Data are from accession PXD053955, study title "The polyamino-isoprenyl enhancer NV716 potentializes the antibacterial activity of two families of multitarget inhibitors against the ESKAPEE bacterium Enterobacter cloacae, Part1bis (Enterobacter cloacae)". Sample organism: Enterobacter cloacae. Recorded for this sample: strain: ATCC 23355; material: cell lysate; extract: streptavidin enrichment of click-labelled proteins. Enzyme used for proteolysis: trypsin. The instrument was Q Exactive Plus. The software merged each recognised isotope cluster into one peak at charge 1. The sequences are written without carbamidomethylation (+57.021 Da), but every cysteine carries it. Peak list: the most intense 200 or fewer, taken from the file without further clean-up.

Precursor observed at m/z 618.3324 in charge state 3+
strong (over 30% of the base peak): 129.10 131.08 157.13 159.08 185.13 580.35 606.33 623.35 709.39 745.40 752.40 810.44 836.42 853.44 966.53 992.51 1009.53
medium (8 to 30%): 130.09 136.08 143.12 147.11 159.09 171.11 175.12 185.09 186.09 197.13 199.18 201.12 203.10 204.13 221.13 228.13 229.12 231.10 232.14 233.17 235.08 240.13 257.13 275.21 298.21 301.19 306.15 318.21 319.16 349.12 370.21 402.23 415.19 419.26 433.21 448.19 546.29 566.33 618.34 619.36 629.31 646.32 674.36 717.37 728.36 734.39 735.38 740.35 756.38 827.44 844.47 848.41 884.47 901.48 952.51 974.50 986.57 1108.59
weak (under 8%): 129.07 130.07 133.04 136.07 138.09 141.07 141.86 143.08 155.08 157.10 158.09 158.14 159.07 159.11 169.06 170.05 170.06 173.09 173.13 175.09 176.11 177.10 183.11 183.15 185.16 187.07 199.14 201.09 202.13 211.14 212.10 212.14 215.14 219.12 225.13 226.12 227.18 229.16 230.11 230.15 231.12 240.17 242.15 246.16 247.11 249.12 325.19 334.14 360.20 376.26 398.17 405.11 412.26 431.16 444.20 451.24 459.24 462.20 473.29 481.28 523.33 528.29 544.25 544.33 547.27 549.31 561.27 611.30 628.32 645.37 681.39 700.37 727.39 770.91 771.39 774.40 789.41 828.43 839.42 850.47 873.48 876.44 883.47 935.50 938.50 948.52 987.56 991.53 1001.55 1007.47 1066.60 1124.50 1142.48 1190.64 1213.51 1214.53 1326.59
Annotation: 623.35 y(5), 157.13 a(2), 853.44 y(7), 185.13 b(2), 1009.53 y(9), 129.10 y(1)-H2O, 745.40 b(7), 752.40 y(6), 159.08 int(EG-CO), 836.42 y(7)-NH3, 992.51 y(9)-NH3, 606.33 y(5)-NH3, 646.32 b(6), 618.34 precursor+++, 901.48 b(9), 728.36 b(7)-NH3, 203.10 int(TE-CO), 231.10 int(TE), 147.11 y(1), 419.26 y(3), 1108.59 y(10), 735.38 y(6)-NH3, 201.12 int(VT), 433.21 int(SM[Oxidation]VV), 546.29 y(10)-NH3++, 402.23 y(3)-NH3, 448.19 int(NSM[Oxidation]V), 349.12 int(NSM[Oxidation]), 318.21 y(2), 301.19 y(2)-NH3, 952.51 y(8), 884.47 b(9)-NH3, 228.13 int(LN), 734.39 y(6)-H2O, 566.33 y(4), 199.18 int(LL-CO), 130.09 y(1)-NH3, 844.47 b(8), 221.13 int(FT-CO), 235.08 int(SM[Oxidation]), 827.44 b(8)-NH3, 306.15 int(GFT), 298.21 b(3), 157.10 int(VG), 727.39 b(7)-H2O, 334.14 int(SM[Oxidation]V), 628.32 b(6)-H2O, 158.14 a(2) isotope, 412.26 b(4), 183.11 int(VT-H2O), 219.12 int(M[Oxidation]V-CO), 247.11 int(M[Oxidation]V), 935.50 y(8)-NH3, 249.12 int(FT), 227.18 int(LL), 873.48 a(9), 681.39 b(7)-CH4SO, 169.06 int(EG-H2O), 549.31 y(4)-NH3, 462.20 int(LNSM[Oxidation]), 187.07 int(EG), 883.47 b(9)-H2O, 173.13 int(VT-CO), 1190.64 y(11)-NH3, 991.53 y(9)-H2O, 481.28 b(5)-H2O, 202.13 int(VT) isotope, 199.14 int(VV), 231.12 int(FT-H2O)
Best match: ALLNSM[Oxidation]VVGVTEGFTK[Carbamyl]K (probable, 90%)
Molecular formula: C81H137N21O26S
Monoisotopic mass: 1851.9764 Da
Error: -0.6 ppm
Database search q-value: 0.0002
From protein: Large ribosomal subunit protein uL6 (rplF, A0ABD0BZV8)
Protein positions: 70-86